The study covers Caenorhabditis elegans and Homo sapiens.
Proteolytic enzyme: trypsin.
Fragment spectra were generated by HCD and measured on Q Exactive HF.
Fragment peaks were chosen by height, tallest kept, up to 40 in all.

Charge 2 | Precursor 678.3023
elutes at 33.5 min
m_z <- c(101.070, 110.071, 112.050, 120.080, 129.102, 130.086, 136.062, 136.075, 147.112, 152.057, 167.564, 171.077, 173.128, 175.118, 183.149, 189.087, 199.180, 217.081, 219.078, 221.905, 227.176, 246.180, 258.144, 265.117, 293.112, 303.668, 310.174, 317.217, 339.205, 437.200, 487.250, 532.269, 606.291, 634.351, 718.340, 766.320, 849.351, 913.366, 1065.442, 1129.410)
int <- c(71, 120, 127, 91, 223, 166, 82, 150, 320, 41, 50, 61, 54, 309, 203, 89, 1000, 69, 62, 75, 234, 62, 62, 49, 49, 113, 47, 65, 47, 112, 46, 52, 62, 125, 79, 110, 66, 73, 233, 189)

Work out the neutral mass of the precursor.
1354.590 Da, i.e. (m/z − 1.00728) × 2.

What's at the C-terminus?
K (lysine).

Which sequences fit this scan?
LISEM(ox)C(cam)C(cam)EAVK
Est. probability: 99%

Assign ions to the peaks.
- 129.102: y1-H2O
- 130.086: y1-NH3
- 147.112: y1
- 189.087: int. SE-CO
- 199.180: a2
- 217.081: int. SE
- 227.176: b2
- 246.180: y2
- 317.217: y3
- 606.291: y5
- 766.320: y6
- 913.366: y7
- 1129.410: y9

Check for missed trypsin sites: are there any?
None.

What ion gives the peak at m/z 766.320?
m/z 766.320 is labelled y6, which refers to the last 6 residues (CCEAVK), charge 1+.